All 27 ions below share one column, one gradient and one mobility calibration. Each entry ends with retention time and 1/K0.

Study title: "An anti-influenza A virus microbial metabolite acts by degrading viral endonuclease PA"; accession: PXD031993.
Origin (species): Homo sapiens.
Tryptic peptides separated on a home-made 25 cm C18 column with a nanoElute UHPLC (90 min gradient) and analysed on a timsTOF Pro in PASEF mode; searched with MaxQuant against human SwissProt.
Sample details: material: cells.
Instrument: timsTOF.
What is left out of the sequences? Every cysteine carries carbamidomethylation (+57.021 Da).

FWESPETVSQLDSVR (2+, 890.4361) RT 56.0 min; 1/K0 = 1.108
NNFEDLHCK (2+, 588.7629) RT 12.3 min; 1/K0 = 0.917
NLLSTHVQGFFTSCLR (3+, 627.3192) RT 63.5 min; 1/K0 = 0.835
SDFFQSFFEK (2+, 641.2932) RT 76.3 min; 1/K0 = 0.930
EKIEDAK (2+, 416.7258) RT 5.3 min; 1/K0 = 0.771
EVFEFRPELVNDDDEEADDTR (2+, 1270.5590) RT 55.1 min; 1/K0 = 1.331
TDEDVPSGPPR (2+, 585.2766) RT 14.7 min; 1/K0 = 0.875
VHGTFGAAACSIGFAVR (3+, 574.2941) RT 47.1 min; 1/K0 = 0.810
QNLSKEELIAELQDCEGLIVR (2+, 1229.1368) RT 69.2 min; 1/K0 = 1.336
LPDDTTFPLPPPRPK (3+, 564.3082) RT 46.8 min; 1/K0 = 0.815
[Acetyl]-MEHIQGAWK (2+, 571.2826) RT 40.4 min; 1/K0 = 0.897
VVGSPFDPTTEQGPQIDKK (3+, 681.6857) RT 35.9 min; 1/K0 = 0.840
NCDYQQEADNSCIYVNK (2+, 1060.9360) RT 27.3 min; 1/K0 = 1.167
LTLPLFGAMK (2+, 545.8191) RT 77.4 min; 1/K0 = 0.877
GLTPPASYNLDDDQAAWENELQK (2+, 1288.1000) RT 63.5 min; 1/K0 = 1.314
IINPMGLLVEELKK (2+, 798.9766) RT 82.2 min; 1/K0 = 1.128
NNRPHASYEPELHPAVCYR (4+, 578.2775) RT 22.4 min; 1/K0 = 0.902
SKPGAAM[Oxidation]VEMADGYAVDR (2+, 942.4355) RT 27.0 min; 1/K0 = 1.123
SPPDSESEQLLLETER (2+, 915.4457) RT 45.3 min; 1/K0 = 1.108
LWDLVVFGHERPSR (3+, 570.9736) RT 55.9 min; 1/K0 = 0.892
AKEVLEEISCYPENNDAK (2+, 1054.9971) RT 36.2 min; 1/K0 = 1.204
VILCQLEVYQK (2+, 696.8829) RT 49.3 min; 1/K0 = 1.029
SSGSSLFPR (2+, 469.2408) RT 27.5 min; 1/K0 = 0.822
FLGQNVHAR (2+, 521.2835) RT 13.2 min; 1/K0 = 0.890
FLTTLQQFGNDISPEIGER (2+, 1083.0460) RT 72.6 min; 1/K0 = 1.237
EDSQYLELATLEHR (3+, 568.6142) RT 47.8 min; 1/K0 = 0.868
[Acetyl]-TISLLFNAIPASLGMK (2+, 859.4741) RT 83.4 min; 1/K0 = 1.133